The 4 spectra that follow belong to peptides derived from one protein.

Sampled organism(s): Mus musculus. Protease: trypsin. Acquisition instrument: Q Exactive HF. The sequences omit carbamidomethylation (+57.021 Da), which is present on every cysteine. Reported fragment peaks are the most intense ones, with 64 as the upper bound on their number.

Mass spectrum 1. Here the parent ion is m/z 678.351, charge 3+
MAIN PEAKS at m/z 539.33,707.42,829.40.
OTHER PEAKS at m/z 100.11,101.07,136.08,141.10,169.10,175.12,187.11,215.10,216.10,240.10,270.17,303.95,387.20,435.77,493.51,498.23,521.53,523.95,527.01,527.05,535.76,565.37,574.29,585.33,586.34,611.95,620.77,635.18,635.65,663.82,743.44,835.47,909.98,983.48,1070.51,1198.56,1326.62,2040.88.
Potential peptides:
* DVTLRDEPGSQQPAPGPIR, high
What each peak is: y7 707.42, y5 539.33, b7 829.40, a2 187.11, y5²⁺ 270.17, b11 1198.56, immonium Q 101.07, b10 1070.51, b12²⁺ 663.82, y8 835.47, b9 983.48, b12 1326.62, b2 215.10, internal PA 169.10, y1 175.12, b5 585.33, y17²⁺ 909.98, internal RDEP 498.23, internal PA-CO 141.10, internal SQ 216.10

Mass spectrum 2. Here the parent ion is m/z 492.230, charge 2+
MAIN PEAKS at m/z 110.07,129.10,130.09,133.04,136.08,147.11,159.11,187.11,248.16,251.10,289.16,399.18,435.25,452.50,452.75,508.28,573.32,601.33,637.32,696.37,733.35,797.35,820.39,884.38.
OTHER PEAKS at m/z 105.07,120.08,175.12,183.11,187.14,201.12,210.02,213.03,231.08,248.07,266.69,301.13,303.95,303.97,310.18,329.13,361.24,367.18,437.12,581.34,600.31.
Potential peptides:
* VSCEM(ox)LTK, high
What each peak is: y7 884.38, y1-H2O 129.10, y7-CH4SO 820.39, a2 159.11, y6 797.35, b2 187.11, y6-CH4SO 733.35, y1 147.11, y5 637.32, immonium C(cam) 133.04, y1-NH3 130.09, y2 248.16, y6²⁺ 399.18, y5-CH4SO 573.32, y4 508.28, y6-CH4SO²⁺ 367.18, internal CEM(ox) 437.12, y3 361.24, internal SC 248.07, b3-H2O 329.13

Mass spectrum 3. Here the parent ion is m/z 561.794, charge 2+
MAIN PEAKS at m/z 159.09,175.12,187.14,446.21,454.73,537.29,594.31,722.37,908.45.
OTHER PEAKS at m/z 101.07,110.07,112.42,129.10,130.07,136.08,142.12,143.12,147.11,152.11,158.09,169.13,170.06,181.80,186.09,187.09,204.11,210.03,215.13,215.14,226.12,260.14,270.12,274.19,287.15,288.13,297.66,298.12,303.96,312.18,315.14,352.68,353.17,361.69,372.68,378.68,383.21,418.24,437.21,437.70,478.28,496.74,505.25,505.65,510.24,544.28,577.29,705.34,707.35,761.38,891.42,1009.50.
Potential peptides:
* LTWQGPQHR, high
What each peak is: y5 594.31, immonium W 159.09, y6 722.37, y7 908.45, y4 537.29, y7-NH3²⁺ 446.21, a2 187.14, y7²⁺ 454.73, y1 175.12, internal WQ 315.14, y8²⁺ 505.25, y6-NH3 705.34, b2 215.14, y6-NH3²⁺ 353.17, internal TW-CO 260.14, internal TW 288.13, b3-H2O 383.21, immonium Q 101.07, y2 312.18, y8 1009.50, immonium H 110.07, y6²⁺ 361.69, internal TW-H2O 270.12, y5-NH3 577.29, y7-NH3 891.42, internal PQ 226.12, internal QG 186.09, y8-NH3²⁺ 496.74, y5²⁺ 297.66, y1-NH3 158.09, internal WQ-CO 287.15

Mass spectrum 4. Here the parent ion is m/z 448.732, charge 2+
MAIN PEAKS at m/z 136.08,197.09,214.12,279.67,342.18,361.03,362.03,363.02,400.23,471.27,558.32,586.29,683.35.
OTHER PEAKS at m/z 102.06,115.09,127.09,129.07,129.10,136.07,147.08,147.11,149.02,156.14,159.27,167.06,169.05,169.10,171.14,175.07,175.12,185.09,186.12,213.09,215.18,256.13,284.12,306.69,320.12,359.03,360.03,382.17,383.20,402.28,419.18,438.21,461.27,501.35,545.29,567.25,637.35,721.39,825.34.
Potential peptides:
* VNPDAPQR, high
What each peak is: y6²⁺ 342.18, y6 683.35, y4 471.27, b2 214.12, y5 586.29, y3 400.23, b2-NH3 197.09, internal AP 169.10, y1 175.12, a2 186.12, internal PD 213.09, internal PDA 284.12, internal PD-CO 185.09, y3-NH3 383.20

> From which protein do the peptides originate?
Methenyltetrahydrofolate synthase domain-containing protein (Mthfsd, Q3URQ7).

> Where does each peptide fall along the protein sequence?
VNPDAPQR (63-70), VSCEMLTK (227-234), DVTLRDEPGSQQPAPGPIR (251-269), LTWQGPQHR (326-334).

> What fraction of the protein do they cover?
Sequence coverage: 44/372 residues, 12%.